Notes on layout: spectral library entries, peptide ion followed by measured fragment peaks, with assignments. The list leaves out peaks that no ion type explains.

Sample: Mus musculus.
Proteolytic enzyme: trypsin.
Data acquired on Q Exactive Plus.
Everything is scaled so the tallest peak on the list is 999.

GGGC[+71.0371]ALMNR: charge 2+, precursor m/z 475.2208
86.0967 778 imm. L/I
87.0556 135 a2
115.0502 174 b2
172.0712 73 b3
175.1187 304 y1
272.1339 88 y2-NH3
289.1611 188 y2
403.1762 76 y3-NH3
420.2013 511 y3
533.2847 715 y4
604.3217 999 y5
778.3677 113 y6
Est. probability: 0.90